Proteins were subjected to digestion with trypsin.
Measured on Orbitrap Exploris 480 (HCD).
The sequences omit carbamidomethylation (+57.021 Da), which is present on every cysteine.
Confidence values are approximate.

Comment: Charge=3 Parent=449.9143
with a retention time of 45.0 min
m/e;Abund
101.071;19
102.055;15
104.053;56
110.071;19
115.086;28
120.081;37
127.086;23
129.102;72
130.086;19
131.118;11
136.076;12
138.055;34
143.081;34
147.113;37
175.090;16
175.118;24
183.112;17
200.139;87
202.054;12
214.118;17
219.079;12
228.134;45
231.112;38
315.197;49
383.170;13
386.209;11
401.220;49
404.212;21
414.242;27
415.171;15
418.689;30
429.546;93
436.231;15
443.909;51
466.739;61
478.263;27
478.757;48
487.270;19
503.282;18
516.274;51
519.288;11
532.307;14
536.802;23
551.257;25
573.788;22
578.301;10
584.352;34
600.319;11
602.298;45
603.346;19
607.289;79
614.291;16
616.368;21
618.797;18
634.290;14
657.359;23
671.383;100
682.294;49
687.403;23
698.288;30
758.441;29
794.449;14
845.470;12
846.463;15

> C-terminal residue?
It is lysine (K).

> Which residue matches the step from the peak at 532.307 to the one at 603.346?
The gap equals 71.039 and corresponds to alanine (A), which has a residue mass of 71.037.

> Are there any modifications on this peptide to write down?
No, none.

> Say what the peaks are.
ion	m/z
y1	147.113
y3	404.212
y4	532.307
y5	603.346
y7	845.470
y8++	487.270
y1-H2O	129.102
y1-NH3	130.086
y8-H2O++	478.263
y8-NH3++	478.757
b5-H2O	614.291
a1	101.071
p-H2O+++	443.909
imm. E	102.055
imm. F	120.081

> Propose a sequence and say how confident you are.
QFVQELAKQEK - secure

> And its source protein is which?
4Fe-4S dicluster domain-containing protein (DWZ32_16375, A0AB37MA64, Bacteroides intestinalis), residues 474 to 484; it is shared, with other genes numbering 5.